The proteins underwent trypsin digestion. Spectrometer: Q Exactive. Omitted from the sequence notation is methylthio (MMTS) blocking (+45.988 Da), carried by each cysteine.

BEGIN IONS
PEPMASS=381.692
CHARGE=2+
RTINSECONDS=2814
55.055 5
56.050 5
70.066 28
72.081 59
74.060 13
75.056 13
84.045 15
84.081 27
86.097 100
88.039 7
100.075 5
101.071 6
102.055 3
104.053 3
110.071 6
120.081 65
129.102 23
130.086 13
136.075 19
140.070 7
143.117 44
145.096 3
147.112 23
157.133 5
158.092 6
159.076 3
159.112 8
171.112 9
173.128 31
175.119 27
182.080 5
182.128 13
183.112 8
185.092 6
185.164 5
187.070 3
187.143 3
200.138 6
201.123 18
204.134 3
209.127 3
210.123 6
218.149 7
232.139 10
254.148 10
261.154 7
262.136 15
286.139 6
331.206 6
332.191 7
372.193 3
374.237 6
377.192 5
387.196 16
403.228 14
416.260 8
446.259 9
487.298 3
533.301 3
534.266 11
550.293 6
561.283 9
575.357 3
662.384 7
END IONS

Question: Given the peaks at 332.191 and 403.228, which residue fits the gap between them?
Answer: The step is 71.037; alanine (A) has residue mass 71.037 and matches it.

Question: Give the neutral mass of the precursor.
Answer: Computed: 761.369 Da. Method: (m/z − 1.00728) × 2.

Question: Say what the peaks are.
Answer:
immonium F	120.081
immonium K-NH3	84.081
y(1)-H2O	129.102
y(1)	147.112
y(2)-NH3	201.123
a(1)	84.045
y(4)	403.228
y(1)-NH3	130.086
immonium T	74.060
y(2)	218.149
y(3)	332.191
immonium Q	101.071
y(5)	550.293
a(2)	185.092
y(2)-H2O	200.138

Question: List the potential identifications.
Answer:
- [Gln->pyro-Glu]-QTFANAK | 99%

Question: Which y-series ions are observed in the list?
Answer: y1, y2, y3, y4 and y5.